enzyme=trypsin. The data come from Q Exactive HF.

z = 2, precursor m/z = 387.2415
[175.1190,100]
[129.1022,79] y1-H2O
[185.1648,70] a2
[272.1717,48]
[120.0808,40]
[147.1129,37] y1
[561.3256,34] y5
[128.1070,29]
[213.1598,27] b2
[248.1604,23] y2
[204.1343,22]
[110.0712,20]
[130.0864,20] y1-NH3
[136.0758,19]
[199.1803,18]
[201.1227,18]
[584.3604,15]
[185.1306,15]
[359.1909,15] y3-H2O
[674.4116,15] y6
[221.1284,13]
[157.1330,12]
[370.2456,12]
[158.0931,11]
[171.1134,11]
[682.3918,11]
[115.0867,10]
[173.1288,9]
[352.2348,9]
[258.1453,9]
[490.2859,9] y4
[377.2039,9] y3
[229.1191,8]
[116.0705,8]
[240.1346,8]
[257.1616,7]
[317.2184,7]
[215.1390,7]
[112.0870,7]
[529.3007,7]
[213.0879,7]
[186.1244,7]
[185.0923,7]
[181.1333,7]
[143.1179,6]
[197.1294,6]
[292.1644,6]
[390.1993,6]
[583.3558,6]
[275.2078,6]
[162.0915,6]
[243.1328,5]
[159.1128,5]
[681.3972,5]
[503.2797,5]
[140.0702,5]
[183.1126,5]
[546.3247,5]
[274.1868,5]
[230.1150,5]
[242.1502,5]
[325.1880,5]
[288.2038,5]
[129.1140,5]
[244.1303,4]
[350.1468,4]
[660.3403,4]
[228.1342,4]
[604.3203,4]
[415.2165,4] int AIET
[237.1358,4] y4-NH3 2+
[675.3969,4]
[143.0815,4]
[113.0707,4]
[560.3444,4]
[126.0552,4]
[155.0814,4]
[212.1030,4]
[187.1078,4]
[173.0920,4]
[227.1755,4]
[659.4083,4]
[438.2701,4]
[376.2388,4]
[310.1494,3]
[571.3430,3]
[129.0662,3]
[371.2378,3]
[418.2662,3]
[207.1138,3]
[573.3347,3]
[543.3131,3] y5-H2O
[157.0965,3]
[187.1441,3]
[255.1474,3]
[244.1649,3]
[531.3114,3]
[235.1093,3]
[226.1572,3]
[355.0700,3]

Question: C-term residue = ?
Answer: K = lysine.

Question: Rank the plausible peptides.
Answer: VLAIETK (confidence 99%)

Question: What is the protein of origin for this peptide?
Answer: Gamma-tubulin complex component 2 (TUBGCP2, Q9BSJ2), residues 589 to 595.

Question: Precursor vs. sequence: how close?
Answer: The theoretical m/z is 387.2420, which gives an error of -1.3 ppm.